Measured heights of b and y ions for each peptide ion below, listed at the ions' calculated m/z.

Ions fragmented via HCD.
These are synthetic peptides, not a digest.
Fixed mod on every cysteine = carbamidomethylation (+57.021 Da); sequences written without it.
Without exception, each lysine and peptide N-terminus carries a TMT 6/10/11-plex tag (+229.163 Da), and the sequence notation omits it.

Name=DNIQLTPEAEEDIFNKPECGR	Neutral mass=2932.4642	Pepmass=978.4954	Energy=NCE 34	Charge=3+
#mz,Abund %,assignment
175.119,8,y1+
232.140,5,y2+
345.197,65,b1+
392.171,22,y3+
459.240,26,b2+
488.266,15,y6++
545.287,8,y7++
572.324,30,b3+
618.266,50,y5+
618.821,14,y8++
675.364,100,y9++
700.383,49,b4+
732.877,18,y10++
797.398,17,y11++
813.467,40,b5+
861.920,8,y12++
897.438,21,y13++
914.514,69,b6+
975.524,7,y6+
1010.486,42,y15++
1061.010,20,y16++
1089.567,13,y7+
1117.552,10,y17++
1140.610,10,b8+
1158.610,15,b16++
1181.581,10,y18++
1236.636,17,y8+
1238.123,5,y19++
1271.657,4,b18++
1295.144,18,y20++
1349.720,8,y9+
1380.184,10,b20++
1464.747,4,y10+
1584.759,12,b12+
//

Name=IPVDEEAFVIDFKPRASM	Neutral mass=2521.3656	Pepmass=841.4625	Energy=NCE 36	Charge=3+
#mz,Abund %,assignment
343.254,100,b1+
459.773,3,y6++
533.307,72,y7++
539.375,11,b3+
561.281,26,y5+
590.821,7,y8++
647.363,8,y9++
654.402,26,b4+
696.897,7,y10++
770.431,7,y11++
783.445,18,b5+
805.950,10,y12++
870.471,4,y13++
912.488,17,b6+
918.539,7,y6+
934.993,12,y14++
981.553,6,b13++
983.525,24,b7+
992.506,6,y15++
1042.040,3,y16++
1065.608,26,y7+
1090.567,53,y17++
1130.593,10,b8+
1180.635,19,y8+
1229.661,4,b9+
1293.719,19,y9+
1392.787,8,y10+
//

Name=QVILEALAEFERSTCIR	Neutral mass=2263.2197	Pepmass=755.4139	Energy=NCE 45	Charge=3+
#mz,Abund %,assignment
120.081,38,immonium F
175.119,73,y1+
288.203,9,y2+
358.229,91,b1+
396.711,10,y6++
448.234,8,y3+
457.297,100,b2+
461.232,4,y7++
534.766,12,y8++
549.281,10,y4+
570.381,96,b3+
636.313,28,y5+
683.465,56,b4+
726.867,12,y12++
792.414,4,y6+
812.508,67,b5+
847.930,3,y14++
883.545,45,b6+
954.006,6,y16++
996.629,5,b7+
//

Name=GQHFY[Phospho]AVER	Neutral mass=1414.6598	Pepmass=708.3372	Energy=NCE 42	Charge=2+
#mz,Abund %,assignment
175.119,100,y1+
287.192,28,b1+
304.162,23,y2+
350.192,40,b4++
403.230,5,y3+
415.250,49,b2+
471.707,81,b5++
474.267,10,y4+
507.226,23,b6++
552.309,59,b3+
699.378,18,b4+
717.297,9,y5+
864.365,11,y6+
942.407,14,b5+
1001.424,9,y7+
1013.444,5,b6+
1112.513,4,b7+
//

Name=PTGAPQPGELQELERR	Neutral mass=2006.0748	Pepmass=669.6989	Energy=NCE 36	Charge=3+
#mz,Abund %,assignment
166.114,39,y2++
175.119,33,y1+
287.177,11,y4++
331.220,11,y2+
351.698,1,y5++
415.728,3,y6++
428.271,5,b2+
460.263,2,y3+
472.270,16,y7++
485.292,19,b3+
536.791,2,y8++
556.329,100,b4+
573.347,4,y4+
613.828,23,y10++
653.382,3,b5+
702.389,3,y5+
726.384,15,y12++
761.902,3,y13++
781.441,43,b6+
790.413,7,y14++
830.448,4,y6+
840.937,5,y15++
916.989,15,b15++
935.515,2,b8+
943.532,4,y7+
1064.557,8,b9+
1072.575,2,y8+
1129.596,2,y9+
1177.641,2,b10+
1226.649,10,y10+
1434.743,5,b12+
1451.760,2,y12+
1676.869,3,b14+
//

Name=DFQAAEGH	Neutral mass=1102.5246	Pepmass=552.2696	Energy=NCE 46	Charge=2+
#mz,Abund %,assignment
156.077,100,y1+
213.098,24,y2+
342.141,2,y3+
345.197,30,b1+
492.266,13,b2+
620.324,32,b3+
691.361,21,b4+
762.398,9,b5+
891.441,2,b6+
948.462,1,b7+
//

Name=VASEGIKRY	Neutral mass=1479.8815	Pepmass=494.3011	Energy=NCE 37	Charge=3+
#mz,Abund %,assignment
182.081,11,y1+
329.239,40,b1+
338.182,9,y2+
348.224,2,y3++
400.276,40,b2+
433.276,100,y5++
487.308,63,b3+
497.798,4,y6++
541.314,12,y7++
572.361,73,b7++
576.832,70,y8++
616.350,61,b4+
673.372,96,b5+
695.440,4,y3+
786.456,13,b6+
865.546,7,y5+
1081.620,5,y7+
1152.657,19,y8+
//

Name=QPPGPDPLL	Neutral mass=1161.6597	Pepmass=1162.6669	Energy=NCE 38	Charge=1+
#mz,Abund %,assignment
245.186,5,y2+
342.239,40,y3+
358.229,100,b1+
455.282,22,b2+
457.266,3,y4+
552.334,1,b3+
554.318,8,y5+
609.356,6,b4+
611.340,6,y6+
708.393,36,y7+
805.445,83,y8+
821.435,10,b6+
//

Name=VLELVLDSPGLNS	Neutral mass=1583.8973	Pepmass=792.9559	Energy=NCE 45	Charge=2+
#mz,Abund %,assignment
220.093,7,y2+
329.239,44,b1+
442.323,28,b2+
487.251,5,y5+
571.365,100,b3+
684.449,78,b4+
783.518,36,b5+
896.602,5,b6+
1011.629,11,b7+
1098.661,1,b8+
//

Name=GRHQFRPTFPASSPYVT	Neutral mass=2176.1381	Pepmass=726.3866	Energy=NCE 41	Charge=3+
#mz,Abund %,assignment
110.071,28,immonium H
120.066,84,y1+
219.134,75,y2+
222.150,16,b2++
287.192,75,b1+
290.679,16,b3++
354.709,6,b4++
428.243,9,b5++
443.293,91,b2+
479.250,16,y4+
506.294,50,b6++
554.820,9,b7++
580.352,12,b3+
605.344,25,b8++
678.878,47,b9++
708.410,16,b4+
727.404,47,b10++
762.923,100,b11++
806.439,97,b12++
849.955,84,b13++
898.481,31,b14++
980.013,19,b15++
1011.580,12,b6+
//

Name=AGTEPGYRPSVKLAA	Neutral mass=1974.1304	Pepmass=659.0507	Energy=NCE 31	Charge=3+
#mz,Abund %,assignment
301.207,5,b1+
358.229,1,b2+
457.797,3,y7++
459.276,3,b3+
531.282,20,b8++
588.319,52,b4+
631.434,2,y4+
694.417,100,y11++
730.502,1,y5+
742.393,4,b6+
758.938,1,y12++
809.462,1,y13++
837.972,5,y14++
905.457,2,b7+
914.587,12,y7+
//

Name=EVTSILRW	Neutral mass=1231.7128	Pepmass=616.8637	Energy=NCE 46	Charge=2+
#mz,Abund %,assignment
205.097,8,y1+
359.213,49,b1+
361.198,7,y2+
458.281,30,b2+
474.282,3,y3+
514.819,4,b7++
559.329,46,b3+
587.366,3,y4+
646.361,100,b4+
674.398,5,y5+
759.445,21,b5+
775.446,5,y6+
872.529,9,b6+
874.515,13,y7+
//

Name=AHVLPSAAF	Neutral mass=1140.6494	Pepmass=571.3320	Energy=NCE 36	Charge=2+
#mz,Abund %,assignment
166.086,16,y1+
237.123,7,y2+
301.207,8,b1+
325.713,18,b4++
374.239,3,b5++
417.755,7,b6++
438.266,64,b2+
453.274,1,b7++
492.245,6,y5+
537.335,92,b3+
650.419,100,b4+
834.503,3,b6+
905.541,2,b7+
976.578,1,b8+
//